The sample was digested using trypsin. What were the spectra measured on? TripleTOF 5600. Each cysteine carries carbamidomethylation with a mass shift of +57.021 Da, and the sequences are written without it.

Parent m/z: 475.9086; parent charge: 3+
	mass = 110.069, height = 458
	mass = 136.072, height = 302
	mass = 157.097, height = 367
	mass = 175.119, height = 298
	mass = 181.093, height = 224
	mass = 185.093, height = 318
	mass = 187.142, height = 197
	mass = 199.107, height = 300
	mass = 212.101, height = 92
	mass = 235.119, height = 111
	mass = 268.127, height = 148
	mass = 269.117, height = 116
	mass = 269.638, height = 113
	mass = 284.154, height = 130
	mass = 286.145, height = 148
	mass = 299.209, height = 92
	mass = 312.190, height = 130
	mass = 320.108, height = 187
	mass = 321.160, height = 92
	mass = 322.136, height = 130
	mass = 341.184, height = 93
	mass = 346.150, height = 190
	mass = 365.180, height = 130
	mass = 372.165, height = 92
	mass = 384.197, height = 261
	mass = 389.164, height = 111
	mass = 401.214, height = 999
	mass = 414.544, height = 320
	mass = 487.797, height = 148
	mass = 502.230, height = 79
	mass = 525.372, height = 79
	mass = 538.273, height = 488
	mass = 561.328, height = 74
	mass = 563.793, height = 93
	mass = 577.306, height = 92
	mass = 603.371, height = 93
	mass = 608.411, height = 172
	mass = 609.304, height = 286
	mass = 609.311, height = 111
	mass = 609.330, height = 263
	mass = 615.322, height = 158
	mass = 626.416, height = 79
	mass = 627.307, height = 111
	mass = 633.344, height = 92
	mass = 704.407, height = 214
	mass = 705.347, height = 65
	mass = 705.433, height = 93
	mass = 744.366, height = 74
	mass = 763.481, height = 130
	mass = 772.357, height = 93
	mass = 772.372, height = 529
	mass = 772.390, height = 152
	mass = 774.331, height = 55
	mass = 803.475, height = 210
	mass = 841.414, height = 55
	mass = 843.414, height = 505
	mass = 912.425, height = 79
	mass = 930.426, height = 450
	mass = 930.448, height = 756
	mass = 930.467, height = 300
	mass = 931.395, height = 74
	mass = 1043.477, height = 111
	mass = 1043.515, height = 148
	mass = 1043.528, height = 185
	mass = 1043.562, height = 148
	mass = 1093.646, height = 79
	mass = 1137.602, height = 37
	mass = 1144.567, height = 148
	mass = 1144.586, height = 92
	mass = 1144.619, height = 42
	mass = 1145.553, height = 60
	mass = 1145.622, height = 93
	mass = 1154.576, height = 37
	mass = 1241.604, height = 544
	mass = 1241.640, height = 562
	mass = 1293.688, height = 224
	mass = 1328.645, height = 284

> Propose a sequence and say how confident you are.
  PSPTLSAYAHPER 99%

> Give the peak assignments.
110.07 is Imm-H, 157.10 is a2, 175.12 is y1, 185.09 is b2, 199.11 is internal-PT, 235.12 is internal-HP, 269.64 is y4^2, 312.19 is internal-PTL, 365.18 is b4-H2O, 372.17 is internal-YAH, 401.21 is y3, 414.54 is y11^3, 538.27 is y4, 563.79 is y10-H2O^2, 609.31 is y5, 772.37 is y6, 843.41 is y7, 912.43 is y8-H2O, 930.45 is y8, 1043.53 is y9, 1144.57 is y10, 1241.64 is y11, 1328.65 is y12